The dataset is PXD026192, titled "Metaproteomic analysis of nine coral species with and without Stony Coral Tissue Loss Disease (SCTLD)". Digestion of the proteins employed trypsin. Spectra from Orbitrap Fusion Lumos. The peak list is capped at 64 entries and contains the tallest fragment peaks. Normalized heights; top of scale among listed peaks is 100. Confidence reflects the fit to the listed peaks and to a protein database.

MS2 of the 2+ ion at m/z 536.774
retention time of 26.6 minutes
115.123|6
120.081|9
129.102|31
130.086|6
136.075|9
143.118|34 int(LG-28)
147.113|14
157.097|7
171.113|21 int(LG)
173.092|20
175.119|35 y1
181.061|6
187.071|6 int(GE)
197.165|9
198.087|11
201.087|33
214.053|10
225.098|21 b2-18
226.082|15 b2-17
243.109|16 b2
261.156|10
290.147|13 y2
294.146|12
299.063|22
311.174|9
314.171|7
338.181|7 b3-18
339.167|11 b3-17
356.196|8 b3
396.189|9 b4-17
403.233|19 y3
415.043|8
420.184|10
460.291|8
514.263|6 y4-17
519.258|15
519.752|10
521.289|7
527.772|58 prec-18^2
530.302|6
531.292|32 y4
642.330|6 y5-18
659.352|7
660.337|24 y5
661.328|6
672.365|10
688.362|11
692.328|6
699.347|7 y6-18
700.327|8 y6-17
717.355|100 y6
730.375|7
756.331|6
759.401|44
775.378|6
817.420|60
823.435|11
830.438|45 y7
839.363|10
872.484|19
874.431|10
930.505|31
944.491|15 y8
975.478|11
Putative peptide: QNLGEQLDR [99%]
Modifications: none | Monoisotopic mass: 1071.5309 Da | Intensity explained: 48% | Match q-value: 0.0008 | Precursor neutral mass: 1071.533 Da | Residues whose order the peaks leave open: none